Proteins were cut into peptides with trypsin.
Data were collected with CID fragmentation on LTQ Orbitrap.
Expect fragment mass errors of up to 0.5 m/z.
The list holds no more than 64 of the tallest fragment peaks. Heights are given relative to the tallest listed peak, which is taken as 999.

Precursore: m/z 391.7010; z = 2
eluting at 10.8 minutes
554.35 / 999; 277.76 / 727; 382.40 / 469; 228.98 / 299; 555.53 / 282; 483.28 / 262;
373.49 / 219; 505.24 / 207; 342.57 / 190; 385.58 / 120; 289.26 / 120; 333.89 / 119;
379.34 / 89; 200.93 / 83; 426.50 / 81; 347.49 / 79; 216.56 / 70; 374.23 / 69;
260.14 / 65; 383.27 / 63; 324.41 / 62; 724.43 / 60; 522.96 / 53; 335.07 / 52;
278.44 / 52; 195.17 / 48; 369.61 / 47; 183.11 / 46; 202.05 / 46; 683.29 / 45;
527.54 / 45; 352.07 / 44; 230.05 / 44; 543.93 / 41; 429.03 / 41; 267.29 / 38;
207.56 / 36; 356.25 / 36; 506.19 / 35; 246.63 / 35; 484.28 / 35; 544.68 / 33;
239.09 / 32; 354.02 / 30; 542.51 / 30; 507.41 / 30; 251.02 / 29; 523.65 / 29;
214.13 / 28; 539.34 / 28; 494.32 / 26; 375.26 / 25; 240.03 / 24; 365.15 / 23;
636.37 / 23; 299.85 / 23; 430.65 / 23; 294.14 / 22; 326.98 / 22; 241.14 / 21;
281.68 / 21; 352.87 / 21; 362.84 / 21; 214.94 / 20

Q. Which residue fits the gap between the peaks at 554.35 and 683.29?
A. Observed difference: 128.94. Matching residue: glutamate (E). Residue mass: 129.04.

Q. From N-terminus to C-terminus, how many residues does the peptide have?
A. Length: 7 residues.

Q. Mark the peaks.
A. y5++ = 277.76, y2 = 289.26, y6++ = 342.57, p-H2O++ = 382.40, y4 = 483.28, y4 isotope = 484.28, b5 = 494.32, y5 = 554.35, y5 isotope = 555.53, y6 = 683.29

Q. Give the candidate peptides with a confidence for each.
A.
* VEAGHNR: 0.95

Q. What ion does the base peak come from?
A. Identity of m/z 554.35: y5 - the last 5 residues (AGHNR), charge 1+.

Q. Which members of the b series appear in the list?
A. b5.